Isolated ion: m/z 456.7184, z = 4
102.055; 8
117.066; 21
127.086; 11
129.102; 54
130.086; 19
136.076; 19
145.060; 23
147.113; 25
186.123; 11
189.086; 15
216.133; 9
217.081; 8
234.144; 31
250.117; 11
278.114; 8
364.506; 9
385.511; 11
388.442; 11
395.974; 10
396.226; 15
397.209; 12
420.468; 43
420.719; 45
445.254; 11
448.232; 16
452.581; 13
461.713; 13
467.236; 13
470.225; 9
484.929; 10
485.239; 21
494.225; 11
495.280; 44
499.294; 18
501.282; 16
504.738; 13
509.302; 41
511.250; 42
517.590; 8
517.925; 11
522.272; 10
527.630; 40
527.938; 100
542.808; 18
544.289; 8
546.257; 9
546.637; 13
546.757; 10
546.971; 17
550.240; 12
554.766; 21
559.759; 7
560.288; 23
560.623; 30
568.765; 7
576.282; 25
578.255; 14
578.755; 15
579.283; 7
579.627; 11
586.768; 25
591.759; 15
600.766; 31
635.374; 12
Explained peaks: y1 147.11; y2 234.14; y3 397.21; y4 511.25; b7^2 470.23; b8^2 550.24; b9^2 600.77; y1-18 129.10; y1-17 130.09; y2-18 216.13; y4-17 494.23; b7-17^2 461.71; b9-18^2 591.76; Imm-Y 136.08
Proposed peptide: QYM(+15.99)RRSTC(+57.02)TINYSK, 99%
Modified residues: oxidation on M3 and carbamidomethylation on C8
Monoisotopic mass: 1822.8454 Da
Mass error: -0.5 ppm
Backbone bonds with an ion: 7 of 13
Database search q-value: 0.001
Taxon: Homo sapiens
Precursor neutral mass: 1822.844 Da
Order not fixed by the main ion series: Q1-T7

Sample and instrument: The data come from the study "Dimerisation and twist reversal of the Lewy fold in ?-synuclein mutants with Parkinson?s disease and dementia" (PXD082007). The material is from Homo sapiens. Sample details: material: brain; extract: sarkosyl-insoluble fraction; method: label-free LC-MS/MS, Q Exactive Plus. enzyme=trypsin. MS/MS fragmentation: HCD.